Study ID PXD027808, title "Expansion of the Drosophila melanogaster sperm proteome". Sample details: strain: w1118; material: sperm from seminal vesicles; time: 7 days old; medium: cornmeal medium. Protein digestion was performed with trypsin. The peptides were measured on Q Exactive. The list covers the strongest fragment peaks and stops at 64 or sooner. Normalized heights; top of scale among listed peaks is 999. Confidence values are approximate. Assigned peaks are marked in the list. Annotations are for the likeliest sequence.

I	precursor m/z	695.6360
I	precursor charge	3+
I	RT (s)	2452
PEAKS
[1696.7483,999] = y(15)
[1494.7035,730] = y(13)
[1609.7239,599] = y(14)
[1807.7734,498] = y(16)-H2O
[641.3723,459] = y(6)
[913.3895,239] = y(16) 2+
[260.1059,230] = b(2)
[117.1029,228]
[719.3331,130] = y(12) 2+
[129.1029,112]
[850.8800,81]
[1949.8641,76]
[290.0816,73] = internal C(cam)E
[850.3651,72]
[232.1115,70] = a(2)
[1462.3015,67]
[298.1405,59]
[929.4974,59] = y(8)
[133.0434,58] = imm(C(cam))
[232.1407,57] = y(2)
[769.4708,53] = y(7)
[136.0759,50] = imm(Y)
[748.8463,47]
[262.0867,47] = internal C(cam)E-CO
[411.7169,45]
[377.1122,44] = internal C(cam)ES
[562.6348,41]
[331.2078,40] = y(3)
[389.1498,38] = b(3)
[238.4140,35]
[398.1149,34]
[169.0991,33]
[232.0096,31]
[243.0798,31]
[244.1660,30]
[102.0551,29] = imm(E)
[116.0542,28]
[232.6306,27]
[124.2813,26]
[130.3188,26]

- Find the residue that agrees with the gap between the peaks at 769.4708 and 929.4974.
  Spacing 160.0266 -> cysteine (C) with carbamidomethylation, residue mass 160.0306.

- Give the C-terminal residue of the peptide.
  Arginine, written R.

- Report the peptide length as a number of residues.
  Length: 18 residues.

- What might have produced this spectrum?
  VC(cam)ESN(deam)GGYC(cam)QC(cam)KPNVVGR (95%)

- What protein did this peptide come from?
  Laminin subunit beta-1 (LanB1, P11046), residues 800 to 817.

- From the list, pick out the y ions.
  y2, y3, y6, y7, y8, y12, y13, y14, y15 and y16.

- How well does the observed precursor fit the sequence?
  The expected m/z is 695.6364, making the error -0.6 ppm.